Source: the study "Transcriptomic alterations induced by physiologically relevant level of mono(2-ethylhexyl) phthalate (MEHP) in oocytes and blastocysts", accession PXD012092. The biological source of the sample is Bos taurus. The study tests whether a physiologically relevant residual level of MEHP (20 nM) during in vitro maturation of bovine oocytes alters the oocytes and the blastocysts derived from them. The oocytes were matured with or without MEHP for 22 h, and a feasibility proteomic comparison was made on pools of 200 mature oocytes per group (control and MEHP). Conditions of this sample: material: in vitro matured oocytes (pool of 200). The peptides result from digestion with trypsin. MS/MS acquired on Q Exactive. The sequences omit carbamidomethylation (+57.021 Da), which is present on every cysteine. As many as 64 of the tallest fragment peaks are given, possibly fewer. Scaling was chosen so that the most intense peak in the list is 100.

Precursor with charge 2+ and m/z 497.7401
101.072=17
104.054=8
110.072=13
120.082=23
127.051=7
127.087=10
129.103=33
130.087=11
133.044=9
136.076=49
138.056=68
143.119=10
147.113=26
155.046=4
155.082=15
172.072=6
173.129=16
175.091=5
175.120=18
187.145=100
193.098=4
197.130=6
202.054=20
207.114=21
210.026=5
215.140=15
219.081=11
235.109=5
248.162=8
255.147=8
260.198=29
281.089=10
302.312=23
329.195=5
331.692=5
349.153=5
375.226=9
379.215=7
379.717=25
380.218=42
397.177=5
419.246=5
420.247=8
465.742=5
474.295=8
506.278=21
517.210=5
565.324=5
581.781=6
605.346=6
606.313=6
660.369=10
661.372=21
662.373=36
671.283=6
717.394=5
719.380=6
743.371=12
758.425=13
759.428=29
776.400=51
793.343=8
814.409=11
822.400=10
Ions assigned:
y1	147.113
y2	260.198
y3	375.226
y4	474.295
y7	719.380
y8	776.400
b2	219.081
y1-18	129.103
y1-17	130.087
b2-64	155.082
b8-64	671.283
parent-64^2	465.742
immonium M	104.054
Candidate: AM[+15.9949]GGGMVDLK [very high, 99%]
Modifications: oxidation on M2
Elemental formula: C40H71N11O14S2
Monoisotopic mass: 993.4623 Da
Share of listed intensity explained: 22%
Bonds covered: 6 of 9
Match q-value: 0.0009
Protein match: Inositol polyphosphate 1-phosphatase (INPP1, P21327)
Order not shown by the fragments: A1-M2, G4-M6